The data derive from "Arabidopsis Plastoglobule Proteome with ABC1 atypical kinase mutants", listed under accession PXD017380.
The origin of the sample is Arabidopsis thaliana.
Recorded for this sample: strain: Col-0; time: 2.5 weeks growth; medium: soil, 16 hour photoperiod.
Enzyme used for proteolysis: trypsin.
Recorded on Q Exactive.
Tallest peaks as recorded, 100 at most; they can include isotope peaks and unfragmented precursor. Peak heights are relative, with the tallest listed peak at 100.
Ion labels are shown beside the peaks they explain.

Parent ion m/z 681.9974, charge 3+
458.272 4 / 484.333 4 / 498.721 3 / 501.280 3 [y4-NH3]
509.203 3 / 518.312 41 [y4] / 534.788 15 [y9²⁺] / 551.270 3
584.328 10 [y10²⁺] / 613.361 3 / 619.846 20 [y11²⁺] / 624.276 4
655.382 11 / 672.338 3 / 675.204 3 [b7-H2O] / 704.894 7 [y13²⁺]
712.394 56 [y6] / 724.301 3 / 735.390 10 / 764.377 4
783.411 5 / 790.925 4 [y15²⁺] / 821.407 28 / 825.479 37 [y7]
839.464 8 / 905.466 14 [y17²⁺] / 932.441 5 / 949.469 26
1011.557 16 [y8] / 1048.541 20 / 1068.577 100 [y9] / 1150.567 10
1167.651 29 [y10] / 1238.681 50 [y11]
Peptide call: SM[Oxidation]DNGDGIAVGWLGHPVFR, probability 99%
Formula: C90H134N26O27S
Mass error: +3.5 ppm
Explained intensity: 72%
Bonds covered: 10 of 18
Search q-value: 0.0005
Neutral mass: 2042.970 Da
Specificity: one end was not made by the enzyme